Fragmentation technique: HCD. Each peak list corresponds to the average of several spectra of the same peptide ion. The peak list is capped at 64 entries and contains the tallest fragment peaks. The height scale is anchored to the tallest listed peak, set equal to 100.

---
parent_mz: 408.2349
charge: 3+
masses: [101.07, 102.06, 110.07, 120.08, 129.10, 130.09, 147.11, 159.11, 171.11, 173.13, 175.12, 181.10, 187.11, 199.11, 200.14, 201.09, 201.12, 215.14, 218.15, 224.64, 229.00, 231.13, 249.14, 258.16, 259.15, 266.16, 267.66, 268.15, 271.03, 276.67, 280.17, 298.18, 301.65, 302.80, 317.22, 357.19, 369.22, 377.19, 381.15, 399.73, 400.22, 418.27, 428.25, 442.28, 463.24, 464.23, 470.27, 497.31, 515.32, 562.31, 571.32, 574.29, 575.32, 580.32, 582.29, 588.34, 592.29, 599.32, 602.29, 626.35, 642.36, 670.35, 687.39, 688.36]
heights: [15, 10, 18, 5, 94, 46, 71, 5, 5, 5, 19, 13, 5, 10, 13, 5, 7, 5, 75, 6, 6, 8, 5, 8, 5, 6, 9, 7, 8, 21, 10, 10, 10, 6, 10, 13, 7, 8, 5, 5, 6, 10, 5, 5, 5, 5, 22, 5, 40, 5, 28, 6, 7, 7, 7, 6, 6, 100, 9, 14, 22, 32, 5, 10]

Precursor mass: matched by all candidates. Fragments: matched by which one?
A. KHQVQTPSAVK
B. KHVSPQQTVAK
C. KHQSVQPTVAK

The answer is C. The number of matched b and y ions is 4 for A, 6 for B and 9 for C.

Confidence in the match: confident, 99%
Peaks accounted for: {"101.07": "Q immonium", "110.07": "H immonium", "129.10": "y1-18", "130.09": "y1-17", "147.11": "y1", "159.11": "y3^2+", "200.14": "y2-18", "201.12": "y2-17", "218.15": "y2", "249.14": "b2-17", "258.16": "y5^2+", "266.16": "b2", "280.17": "internal PTV-18", "298.18": "internal PTV", "317.22": "y3", "369.22": "internal PTVA", "377.19": "b3-17", "418.27": "y4", "463.24": "b4-18", "464.23": "b4-17", "497.31": "y5-18", "515.32": "y5", "562.31": "b5-18", "580.32": "b5", "626.35": "y6-17"}